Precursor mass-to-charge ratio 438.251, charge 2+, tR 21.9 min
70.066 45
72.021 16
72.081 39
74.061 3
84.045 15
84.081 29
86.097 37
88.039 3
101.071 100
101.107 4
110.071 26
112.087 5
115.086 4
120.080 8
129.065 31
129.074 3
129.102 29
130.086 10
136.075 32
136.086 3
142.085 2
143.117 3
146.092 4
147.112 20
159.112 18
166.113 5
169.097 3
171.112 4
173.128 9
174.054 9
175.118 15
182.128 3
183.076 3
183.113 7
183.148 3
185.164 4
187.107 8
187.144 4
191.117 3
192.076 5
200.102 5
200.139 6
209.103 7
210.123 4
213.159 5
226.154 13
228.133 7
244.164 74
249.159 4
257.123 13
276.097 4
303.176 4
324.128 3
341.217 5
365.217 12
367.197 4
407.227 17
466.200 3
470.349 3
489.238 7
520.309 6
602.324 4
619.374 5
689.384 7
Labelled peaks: y1 (147.112), y2 (244.164), y3 (407.227), y4 (520.309), y5 (619.374), b2 (129.065), b3 (257.123), y1-H2O (129.102), y1-NH3 (130.086), y2-H2O (226.154), a2 (101.071), internal-VL-CO (185.164), internal-AQ (200.102), internal-QV-CO (200.139), internal-VL (213.159), internal-QV (228.133), internal-QVL (341.217), immonium P (70.066), immonium V (72.081), immonium Q-NH3 (84.045), immonium K-NH3 (84.081), immonium L/I (86.097), immonium K (101.107), immonium Y (136.075)
Matches: {"GAQVLYPK": "99%"}
Molecular formula: C41H66N10O11
Theoretical neutral mass: 874.4913 Da
Explained intensity: 69%
Protein's organism: Nitrospira moscoviensis
Order taken from the database: G1-A2

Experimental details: The origin of the sample is Nitrospira moscoviensis. Sample conditions: run type: fraction series; strain: M-1; genome: NZ_CP011801.1; material: cells; medium: NOB mineral salts medium with nitrite; setting: membrane bioreactor, steady state; extract: soluble protein fraction, high pH reversed-phase fractionated; fraction: high pH fraction 3. Cleaved with trypsin. Data were collected on Q Exactive.